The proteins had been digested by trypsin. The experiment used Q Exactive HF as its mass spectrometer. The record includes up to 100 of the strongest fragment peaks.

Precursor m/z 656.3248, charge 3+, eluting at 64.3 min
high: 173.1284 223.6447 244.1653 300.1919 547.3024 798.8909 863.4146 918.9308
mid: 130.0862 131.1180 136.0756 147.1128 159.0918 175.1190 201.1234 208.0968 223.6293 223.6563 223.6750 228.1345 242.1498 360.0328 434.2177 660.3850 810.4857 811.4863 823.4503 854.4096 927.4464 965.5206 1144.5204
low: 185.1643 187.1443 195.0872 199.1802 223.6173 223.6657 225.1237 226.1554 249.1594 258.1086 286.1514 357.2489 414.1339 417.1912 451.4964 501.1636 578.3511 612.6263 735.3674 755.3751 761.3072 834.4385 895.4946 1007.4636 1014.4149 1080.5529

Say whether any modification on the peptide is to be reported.
No, nothing to report.

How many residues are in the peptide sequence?
Number of residues: 17.

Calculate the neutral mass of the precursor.
The neutral mass is 1965.953 Da, from (m/z − 1.00728) × 3.

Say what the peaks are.
Imm-Y at 136.0756, y1 at 175.1190, b2-NH3 at 225.1237, b2 at 242.1498, internal QE at 258.1086, y2-NH3 at 286.1514, y3-NH3 at 417.1912, y3 at 434.2177, y4 at 547.3024, y5 at 660.3850, y13++ at 755.3751, y14++ at 798.8909, y6 at 823.4503, y15-H2O++ at 854.4096, y15++ at 863.4146, y16-NH3++ at 918.9308, y16++ at 927.4464, y8 at 965.5206, y9 at 1080.5529, b11 at 1144.5204

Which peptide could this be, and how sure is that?
LQESGSREDAAYILMQR
Conf.: confident

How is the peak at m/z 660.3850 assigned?
At m/z 660.3850 the ion is y5, which denotes the last 5 residues (ILMQR), charge 1+.

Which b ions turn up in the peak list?
b2 and b11.

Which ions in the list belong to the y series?
y1, y3, y4, y5, y6, y8, y9, y13, y14, y15 and y16.